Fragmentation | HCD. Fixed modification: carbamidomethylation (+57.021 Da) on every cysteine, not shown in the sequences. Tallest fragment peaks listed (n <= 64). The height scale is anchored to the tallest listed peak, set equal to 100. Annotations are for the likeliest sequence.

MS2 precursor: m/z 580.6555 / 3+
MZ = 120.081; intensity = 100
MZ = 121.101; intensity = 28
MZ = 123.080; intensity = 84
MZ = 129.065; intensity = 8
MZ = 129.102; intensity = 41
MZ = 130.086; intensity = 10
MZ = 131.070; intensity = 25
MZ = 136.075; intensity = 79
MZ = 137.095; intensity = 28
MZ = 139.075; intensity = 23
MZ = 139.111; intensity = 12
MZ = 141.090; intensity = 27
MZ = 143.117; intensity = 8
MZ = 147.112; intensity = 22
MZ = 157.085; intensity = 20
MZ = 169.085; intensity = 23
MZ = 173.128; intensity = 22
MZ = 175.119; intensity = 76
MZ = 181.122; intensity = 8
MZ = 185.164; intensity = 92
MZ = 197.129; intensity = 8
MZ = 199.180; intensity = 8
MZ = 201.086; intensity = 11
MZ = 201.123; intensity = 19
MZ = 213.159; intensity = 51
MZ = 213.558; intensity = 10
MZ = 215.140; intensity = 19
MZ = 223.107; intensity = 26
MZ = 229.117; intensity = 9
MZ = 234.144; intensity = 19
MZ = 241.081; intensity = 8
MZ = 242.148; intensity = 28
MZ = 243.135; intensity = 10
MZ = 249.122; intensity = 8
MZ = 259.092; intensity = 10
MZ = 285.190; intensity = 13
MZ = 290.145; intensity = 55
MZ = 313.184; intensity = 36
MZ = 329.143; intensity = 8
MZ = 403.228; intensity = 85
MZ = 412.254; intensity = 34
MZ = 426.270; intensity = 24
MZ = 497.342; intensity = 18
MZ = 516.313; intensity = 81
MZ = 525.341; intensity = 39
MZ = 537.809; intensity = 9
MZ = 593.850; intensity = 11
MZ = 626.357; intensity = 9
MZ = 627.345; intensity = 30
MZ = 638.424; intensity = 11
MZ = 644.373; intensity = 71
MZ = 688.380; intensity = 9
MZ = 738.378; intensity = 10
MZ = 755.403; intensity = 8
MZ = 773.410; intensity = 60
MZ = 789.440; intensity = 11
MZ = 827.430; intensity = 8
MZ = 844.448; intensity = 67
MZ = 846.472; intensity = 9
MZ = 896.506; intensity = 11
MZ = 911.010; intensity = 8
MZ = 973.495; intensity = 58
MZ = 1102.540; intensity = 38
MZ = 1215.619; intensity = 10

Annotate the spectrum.
175.119 (y1 +R) | 290.145 (y2 +D) | 403.228 (y3 +L) | 516.313 (y4 +L) | 644.373 (y5 +Q) | 773.410 (y6 +E) | 844.448 (y7 +A) | 973.495 (y8 +E) | 1102.540 (y9 +E) | 1215.619 (y10 +L) | 213.159 (b2 +VL) | 412.254 (b5 +AGA) | 525.341 (b6 +L) | 638.424 (b7 +L) | 896.506 (b9 +EE) | 626.357 (y5-H2O) | 627.345 (y5-NH3) | 755.403 (y6-H2O) | 827.430 (y7-NH3) | 185.164 (a2) | 497.342 (a6) | 129.065 (internal AG) | 201.086 (internal EA) | 201.123 (internal LD-CO) | 215.140 (internal LE-CO) | 229.117 (internal LD) | 241.081 (internal EE-H2O) | 242.148 (internal QL) | 243.135 (internal LE) | 259.092 (internal EE) | 313.184 (internal LAGA) | 329.143 (internal AEQ)

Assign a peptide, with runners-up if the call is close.
#1 VLAGALLEEAEQLLDR, 99%

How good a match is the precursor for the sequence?
Theoretical m/z = 580.6561, thus error = -1.1 ppm.

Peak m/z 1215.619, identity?
m/z 1215.619, ion y10, the last 10 residues (LEEAEQLLDR), charge 1+.

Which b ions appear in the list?
b2, b5, b6, b7 and b9.